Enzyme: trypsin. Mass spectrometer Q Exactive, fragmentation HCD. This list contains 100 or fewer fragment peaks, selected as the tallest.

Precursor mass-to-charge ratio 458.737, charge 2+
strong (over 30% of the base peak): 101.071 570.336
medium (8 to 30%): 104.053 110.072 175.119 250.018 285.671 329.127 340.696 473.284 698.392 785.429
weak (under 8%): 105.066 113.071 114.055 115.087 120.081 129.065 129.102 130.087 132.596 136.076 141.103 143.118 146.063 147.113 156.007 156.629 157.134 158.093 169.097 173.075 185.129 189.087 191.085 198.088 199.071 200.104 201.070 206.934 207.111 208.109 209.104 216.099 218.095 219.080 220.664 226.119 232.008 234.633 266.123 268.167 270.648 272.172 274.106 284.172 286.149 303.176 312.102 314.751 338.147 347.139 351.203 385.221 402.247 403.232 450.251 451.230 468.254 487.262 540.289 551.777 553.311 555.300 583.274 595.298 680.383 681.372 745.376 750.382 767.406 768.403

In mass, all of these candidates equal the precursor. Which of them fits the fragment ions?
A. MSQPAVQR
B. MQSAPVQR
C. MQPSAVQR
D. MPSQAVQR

Selected: A, MSQPAVQR. Matching the b and y ions to the spectrum gives 10 for A, 7 for B, 5 for C and 5 for D.

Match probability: 99%
Peak annotations: 175.119 is y1, 303.176 is y2, 402.247 is y3, 473.284 is y4, 570.336 is y5, 285.671 is y5++, 698.392 is y6, 785.429 is y7, 219.080 is b2, 347.139 is b3, 158.093 is y1-NH3, 286.149 is y2-NH3, 385.221 is y3-NH3, 553.311 is y5-NH3, 681.372 is y6-NH3, 768.403 is y7-NH3, 201.070 is b2-H2O, 329.127 is b3-H2O, 191.085 is a2, 141.103 is internal PA-CO, 169.097 is internal PA, 198.088 is internal SQ-H2O, 216.099 is internal SQ, 226.119 is internal QP, 268.167 is internal PAV, 101.071 is imm. Q, 104.053 is imm. M